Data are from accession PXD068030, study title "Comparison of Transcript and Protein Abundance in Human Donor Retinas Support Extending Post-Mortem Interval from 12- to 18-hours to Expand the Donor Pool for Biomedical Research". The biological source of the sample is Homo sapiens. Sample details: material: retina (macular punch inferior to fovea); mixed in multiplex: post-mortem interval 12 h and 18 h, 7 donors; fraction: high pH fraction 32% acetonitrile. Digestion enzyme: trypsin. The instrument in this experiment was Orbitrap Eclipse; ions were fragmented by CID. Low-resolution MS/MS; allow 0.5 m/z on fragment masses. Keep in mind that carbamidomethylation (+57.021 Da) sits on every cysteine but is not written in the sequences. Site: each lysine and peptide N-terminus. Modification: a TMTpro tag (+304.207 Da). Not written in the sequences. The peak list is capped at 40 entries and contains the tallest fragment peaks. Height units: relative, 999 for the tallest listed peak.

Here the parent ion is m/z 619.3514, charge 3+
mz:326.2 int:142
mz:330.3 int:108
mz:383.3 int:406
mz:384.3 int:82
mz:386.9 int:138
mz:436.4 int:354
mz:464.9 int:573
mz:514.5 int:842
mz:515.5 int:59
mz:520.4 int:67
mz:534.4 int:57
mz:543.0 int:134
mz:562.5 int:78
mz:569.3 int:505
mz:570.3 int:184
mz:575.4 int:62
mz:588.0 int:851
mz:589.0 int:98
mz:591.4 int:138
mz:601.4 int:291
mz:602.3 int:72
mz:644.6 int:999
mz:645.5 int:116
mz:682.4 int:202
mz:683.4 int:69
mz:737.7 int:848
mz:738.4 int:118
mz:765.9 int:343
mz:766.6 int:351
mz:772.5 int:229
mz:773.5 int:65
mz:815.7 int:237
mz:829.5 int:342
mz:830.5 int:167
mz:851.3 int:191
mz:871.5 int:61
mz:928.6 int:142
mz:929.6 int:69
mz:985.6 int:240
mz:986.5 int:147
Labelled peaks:
m/z 326.2: y3 +VAH
m/z 383.3: y4 +G
m/z 569.3: y5 +W
m/z 682.4: y6 +L
m/z 829.5: y7 +F
m/z 985.6: y9 +GV
m/z 543.0: y10 2+ +V
m/z 562.5: b3 +AAD
m/z 330.3: b4 2+ +P
m/z 772.5: b5 +L
m/z 386.9: b5 2+
m/z 871.5: b6 +V
m/z 514.5: b8 2+ +GV
m/z 588.0: b9 2+ +F
m/z 644.6: b10 2+ +L
m/z 737.7: b11 2+ +W
m/z 765.9: b12 2+ +G
m/z 815.7: b13 2+ +V
m/z 851.3: b14 2+ +A
m/z 534.4: a3
m/z 464.9: y8 2+ or b7 2+
m/z 928.6: y8 or b7
m/z 384.3: y4 iso1
m/z 570.3: y5 iso1
m/z 683.4: y6 iso1
m/z 773.5: b5 iso1
m/z 830.5: y7 iso1
m/z 986.5: y9 iso1
Candidate: AADPLVGVFLWGVAH - very strong, 99%
Calculated mass: 1855.0317 Da; Intensity explained: 82%; Backbone bonds with an ion: 11 of 14; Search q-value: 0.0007; Protein match: Phosphatidylinositol 5-phosphate 4-kinase type-2 gamma (PIP4K2C, Q8TBX8); Position in protein: 43-57; Precursor neutral mass: 1855.032 Da; Residues whose order the peaks leave open: A1-D3, G7-V8